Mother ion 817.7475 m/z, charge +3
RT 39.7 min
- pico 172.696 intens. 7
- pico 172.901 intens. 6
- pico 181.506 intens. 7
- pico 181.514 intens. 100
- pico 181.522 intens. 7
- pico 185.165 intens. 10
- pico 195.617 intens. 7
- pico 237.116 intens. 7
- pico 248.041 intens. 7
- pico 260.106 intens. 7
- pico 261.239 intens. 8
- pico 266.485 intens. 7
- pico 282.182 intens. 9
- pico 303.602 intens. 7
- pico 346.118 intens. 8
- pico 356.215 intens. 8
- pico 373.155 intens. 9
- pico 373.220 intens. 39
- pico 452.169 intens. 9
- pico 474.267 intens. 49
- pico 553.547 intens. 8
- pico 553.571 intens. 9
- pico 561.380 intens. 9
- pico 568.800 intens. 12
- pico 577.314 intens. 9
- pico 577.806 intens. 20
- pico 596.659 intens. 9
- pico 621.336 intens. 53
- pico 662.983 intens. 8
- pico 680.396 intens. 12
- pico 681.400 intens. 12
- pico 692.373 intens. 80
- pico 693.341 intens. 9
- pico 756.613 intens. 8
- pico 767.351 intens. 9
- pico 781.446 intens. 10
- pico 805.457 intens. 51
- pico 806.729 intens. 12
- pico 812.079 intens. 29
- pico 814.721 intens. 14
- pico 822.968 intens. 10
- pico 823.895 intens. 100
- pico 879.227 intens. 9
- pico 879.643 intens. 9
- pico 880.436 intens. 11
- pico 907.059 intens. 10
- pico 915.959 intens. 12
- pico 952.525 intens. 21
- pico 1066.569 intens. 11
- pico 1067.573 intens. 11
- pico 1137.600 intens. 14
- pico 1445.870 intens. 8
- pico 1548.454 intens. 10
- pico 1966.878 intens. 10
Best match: LPAPSTITTGNTC(cam)ANFLAFTPTR
Probability: 0.99
Mods: carbamidomethylation on C13; Chemical formula: C108H171N29O34S; Calculated mass: 2450.2264 Da; Error: -2.3 ppm; Intensity explained: 42%; Bond coverage: 11 of 22; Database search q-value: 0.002; Precursor neutral mass: 2450.221 Da; Order taken from the database: L1-A3, P4-I7, T9-C13, P21-R23
Peak assignments:
- y3, 373.22
- y4, 474.27
- y5, 621.34
- y6, 692.37
- y7, 805.46
- y8, 952.53
- y9, 1066.57
- y10, 1137.60
- b3, 282.18
- b7, 680.40
- b8, 781.45
- precursor-NH3(3+), 812.08
- int(C(cam)AN), 346.12
- y9 M+1, 1067.57

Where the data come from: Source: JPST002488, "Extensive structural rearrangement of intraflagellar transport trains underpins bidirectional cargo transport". The specimen is from Chlamydomonas reinhardtii. Sample conditions: strain: CC-4422 (dhc1b-3, mt+); genotype: dhc1b-3 temperature-sensitive dynein-2 heavy chain mutant; material: cilia; treatment: 34 °C for 10 hours, in situ DSSO cross-linking; medium: Tris-acetate-phosphate (TAP); extract: DSSO cross-linked peptides, size exclusion chromatography fraction; fraction: SEC A2. Protein cleavage by trypsin. The spectra were recorded on Orbitrap Eclipse.